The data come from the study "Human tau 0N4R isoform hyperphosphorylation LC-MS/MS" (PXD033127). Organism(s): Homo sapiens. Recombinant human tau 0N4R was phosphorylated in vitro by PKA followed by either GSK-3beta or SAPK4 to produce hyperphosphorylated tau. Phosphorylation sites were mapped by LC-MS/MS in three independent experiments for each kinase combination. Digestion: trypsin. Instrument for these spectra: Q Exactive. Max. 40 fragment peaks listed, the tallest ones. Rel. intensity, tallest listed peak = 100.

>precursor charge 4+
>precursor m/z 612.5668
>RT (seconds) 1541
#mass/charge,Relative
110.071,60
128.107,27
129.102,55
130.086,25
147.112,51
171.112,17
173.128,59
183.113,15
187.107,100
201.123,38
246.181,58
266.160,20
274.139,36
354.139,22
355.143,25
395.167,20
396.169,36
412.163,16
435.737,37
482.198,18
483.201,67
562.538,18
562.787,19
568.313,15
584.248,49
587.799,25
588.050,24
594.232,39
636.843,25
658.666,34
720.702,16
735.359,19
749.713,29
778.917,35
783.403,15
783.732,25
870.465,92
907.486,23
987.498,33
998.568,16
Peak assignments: 110.071 Imm-H | 129.102 y1-H2O | 130.086 y1-NH3 | 147.112 y1 | 171.112 internal LG | 173.128 a2 | 183.113 b2-H2O | 201.123 b2 | 246.181 y2 | 266.160 internal HK | 274.139 internal SK(cm) | 435.737 y9(2+) | 562.538 y21(4+) | 562.787 y21(4+) M+1 | 568.313 y11(2+) | 587.799 y22(4+) | 588.050 y22(4+) M+1 | 636.843 y12(2+) | 720.702 y20(3+) | 749.713 y21(3+) | 778.917 y15(2+) | 783.403 y22(3+) | 783.732 y22(3+) M+1 | 870.465 y9 | 907.486 y18(2+) | 998.568 y10
Possible sequences:
* VTSK(cm)C(cam)GSLGNIHHKPGGGQVEVK (confidence 0.75)
Precursor neutral mass: 2446.238 Da